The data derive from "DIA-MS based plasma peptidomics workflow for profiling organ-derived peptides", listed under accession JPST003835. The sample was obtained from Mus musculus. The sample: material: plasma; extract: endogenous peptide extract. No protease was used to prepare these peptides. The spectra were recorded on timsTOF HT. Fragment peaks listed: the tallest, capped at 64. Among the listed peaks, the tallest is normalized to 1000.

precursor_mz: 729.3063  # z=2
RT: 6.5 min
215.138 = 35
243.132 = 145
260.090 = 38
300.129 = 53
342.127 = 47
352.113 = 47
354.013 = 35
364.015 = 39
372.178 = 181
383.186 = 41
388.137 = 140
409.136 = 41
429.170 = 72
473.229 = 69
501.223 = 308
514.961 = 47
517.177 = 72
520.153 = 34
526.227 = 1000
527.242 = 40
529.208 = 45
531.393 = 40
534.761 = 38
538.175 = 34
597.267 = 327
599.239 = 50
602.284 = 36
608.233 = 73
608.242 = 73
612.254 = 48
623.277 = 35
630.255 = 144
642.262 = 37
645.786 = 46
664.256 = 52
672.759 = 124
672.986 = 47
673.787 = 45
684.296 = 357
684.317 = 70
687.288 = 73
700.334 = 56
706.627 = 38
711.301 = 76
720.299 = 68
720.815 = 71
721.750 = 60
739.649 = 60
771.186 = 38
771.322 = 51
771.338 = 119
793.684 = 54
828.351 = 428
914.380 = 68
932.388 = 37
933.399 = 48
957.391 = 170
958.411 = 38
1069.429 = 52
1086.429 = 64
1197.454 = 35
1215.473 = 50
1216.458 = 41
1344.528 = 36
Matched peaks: 300.129: y3 +GSH, 429.170: y4 +E, 526.227: y5 +P, 597.267: y6 +A, 684.296: y7 +S, 771.322: y8 +S, 828.351: y9 +G, 957.391: y10 +E, 1086.429: y11 +E, 1215.473: y12 +E, 608.242: y12 2+, 1344.528: y13 +E, 672.759: y13 2+, 243.132: b2 +IE, 372.178: b3 +E, 501.223: b4 +E, 630.255: b5 +E, 687.288: b6 +G, 932.388: b9 +SSA, 1197.454: y12-H2O, 599.239: y12-H2O 2+, 612.254: b5-H2O, 914.380: b9-H2O, 215.138: a2, 720.299: parent-H2O 2+, 388.137: EEE internal, 517.177: EEEE internal
Best candidate: IEEEEGSSAPEGSH
Estimated confidence: almost certain, 99%
Modifications: none; Formula: C58H88N16O28; Explained intensity: 70%; Backbone bonds with an ion: 11 of 13; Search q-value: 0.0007; Protein: Retroviral-like aspartic protease 1 (Asprv1, Q09PK2); Location: 326-339; Protein's organism: Mus musculus; Measured neutral mass: 1456.598 Da; Order not fixed by the main ion series: G12-H14